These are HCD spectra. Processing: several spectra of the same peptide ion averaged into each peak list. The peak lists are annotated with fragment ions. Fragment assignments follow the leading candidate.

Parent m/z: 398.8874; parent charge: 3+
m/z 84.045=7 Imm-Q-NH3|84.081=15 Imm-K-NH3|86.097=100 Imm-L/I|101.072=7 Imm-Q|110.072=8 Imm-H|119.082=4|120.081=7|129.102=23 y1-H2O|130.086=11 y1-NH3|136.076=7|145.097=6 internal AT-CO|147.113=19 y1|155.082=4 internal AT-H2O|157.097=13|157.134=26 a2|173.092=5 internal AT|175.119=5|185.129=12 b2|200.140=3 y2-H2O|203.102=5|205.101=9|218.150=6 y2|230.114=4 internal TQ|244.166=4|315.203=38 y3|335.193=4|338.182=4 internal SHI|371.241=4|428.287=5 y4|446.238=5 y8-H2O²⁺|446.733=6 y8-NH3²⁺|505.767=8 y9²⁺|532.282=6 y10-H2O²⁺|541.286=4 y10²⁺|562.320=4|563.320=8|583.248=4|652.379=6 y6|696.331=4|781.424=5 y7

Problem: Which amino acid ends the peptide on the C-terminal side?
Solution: Lysine, written K.

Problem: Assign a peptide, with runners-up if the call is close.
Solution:
#1 LATQQ[Deamidated]SHIPAK | strong
#2 LATQ[Deamidated]QSHIPAK | very weak

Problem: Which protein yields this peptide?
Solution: Integration host factor subunit beta (ihfB, P0A6Y1), residues 10 to 20.

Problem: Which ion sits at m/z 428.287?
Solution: The identity of the m/z 428.287 peak is y4: the last 4 residues (IPAK), charge 1+.

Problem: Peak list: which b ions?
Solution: b2.

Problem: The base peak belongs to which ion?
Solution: It is Imm-L/I at m/z 86.097: the immonium ion of leucine or isoleucine.